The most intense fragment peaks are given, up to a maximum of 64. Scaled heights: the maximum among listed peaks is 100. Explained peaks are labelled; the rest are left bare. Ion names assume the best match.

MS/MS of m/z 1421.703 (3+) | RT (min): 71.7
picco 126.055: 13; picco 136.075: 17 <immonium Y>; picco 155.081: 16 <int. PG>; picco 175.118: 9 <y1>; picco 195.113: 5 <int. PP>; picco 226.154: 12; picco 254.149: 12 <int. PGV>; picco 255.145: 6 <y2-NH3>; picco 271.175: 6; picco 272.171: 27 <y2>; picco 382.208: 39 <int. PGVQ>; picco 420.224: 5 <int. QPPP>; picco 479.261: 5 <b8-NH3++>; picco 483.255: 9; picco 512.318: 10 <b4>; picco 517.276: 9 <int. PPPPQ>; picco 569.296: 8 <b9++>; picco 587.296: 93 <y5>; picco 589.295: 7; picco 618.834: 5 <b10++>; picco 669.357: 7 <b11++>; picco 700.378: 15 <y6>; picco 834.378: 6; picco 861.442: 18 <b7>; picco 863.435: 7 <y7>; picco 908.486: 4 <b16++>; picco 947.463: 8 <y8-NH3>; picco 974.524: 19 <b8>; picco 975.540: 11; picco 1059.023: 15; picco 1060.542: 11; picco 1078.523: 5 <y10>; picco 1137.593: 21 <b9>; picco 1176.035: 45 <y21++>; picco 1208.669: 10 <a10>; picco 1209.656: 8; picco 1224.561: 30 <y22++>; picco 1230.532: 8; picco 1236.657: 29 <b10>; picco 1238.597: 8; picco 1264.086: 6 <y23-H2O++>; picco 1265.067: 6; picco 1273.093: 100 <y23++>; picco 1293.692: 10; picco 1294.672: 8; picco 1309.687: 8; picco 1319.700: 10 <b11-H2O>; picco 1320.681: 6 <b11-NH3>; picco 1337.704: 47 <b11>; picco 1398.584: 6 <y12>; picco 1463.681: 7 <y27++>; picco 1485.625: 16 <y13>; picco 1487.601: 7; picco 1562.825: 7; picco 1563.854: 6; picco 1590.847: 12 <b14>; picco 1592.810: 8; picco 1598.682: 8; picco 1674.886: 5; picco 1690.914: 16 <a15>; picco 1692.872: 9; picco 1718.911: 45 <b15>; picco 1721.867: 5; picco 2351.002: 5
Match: RLLEGYEIYVTPGVQPPPPQMGEIISC[Carbamidomethyl]C[Carbamidomethyl]GGTYLPSMPR (firm, 99%)
Mods: carbamidomethylation on C27 and carbamidomethylation on C28
Elemental formula: C189H296N48O56S4
Cleavages seen: 18 of 37
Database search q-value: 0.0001
From protein: Mediator of DNA damage checkpoint protein 1 (MDC1, Q14676)
Position in protein: 1994-2031
Protein's organism: Homo sapiens
Measured neutral mass: 4262.087 Da
Residues whose order the peaks leave open: R1-E4, G5-E7, P12-V14, P18-I25, G29-T31, P34-M36

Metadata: The sample derives from Homo sapiens. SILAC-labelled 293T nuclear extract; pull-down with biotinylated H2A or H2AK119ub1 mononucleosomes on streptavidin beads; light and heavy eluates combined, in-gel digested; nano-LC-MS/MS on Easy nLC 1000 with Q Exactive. Sample details: strain: HEK293T; material: nuclear extract pull-down; extract: mononucleosome pull-down, in-gel digest; bait: H2AK119ub1 mononucleosome and unmodified H2A mononucleosome mixed. The proteins underwent trypsin digestion. Fragmentation by HCD; spectra measured on Q Exactive.